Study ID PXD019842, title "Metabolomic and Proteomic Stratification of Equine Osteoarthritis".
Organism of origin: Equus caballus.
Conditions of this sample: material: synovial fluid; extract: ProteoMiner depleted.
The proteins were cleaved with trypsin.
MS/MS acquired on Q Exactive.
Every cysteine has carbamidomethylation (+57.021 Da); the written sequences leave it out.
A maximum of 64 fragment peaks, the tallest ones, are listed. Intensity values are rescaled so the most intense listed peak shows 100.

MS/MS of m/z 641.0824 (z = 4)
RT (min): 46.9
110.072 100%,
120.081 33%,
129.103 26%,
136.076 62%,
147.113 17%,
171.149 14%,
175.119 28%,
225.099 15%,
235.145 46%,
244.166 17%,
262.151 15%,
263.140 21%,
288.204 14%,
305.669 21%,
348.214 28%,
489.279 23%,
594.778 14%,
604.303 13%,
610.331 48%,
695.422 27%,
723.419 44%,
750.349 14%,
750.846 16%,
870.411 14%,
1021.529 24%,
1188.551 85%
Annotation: y1 (175.119), y2 (262.151), y4 (489.279), y5 (604.303), y11 (1188.551), y11++ (594.778), y16++ (870.411), b5 (610.331), b5++ (305.669), b6 (723.419), a6 (695.422), internal-SH (225.099), Imm-H (110.072)
Peptide call: VPREQIVVDLSHPGVSEDDQVSR (confidence 90%)
Modified residues: none
Chemical formula: C108H177N33O39
Monoisotopic mass: 2560.2881 Da
Mass error: +4.8 ppm
Share of listed intensity explained: 58%
Backbone bonds with an ion: 8 of 22
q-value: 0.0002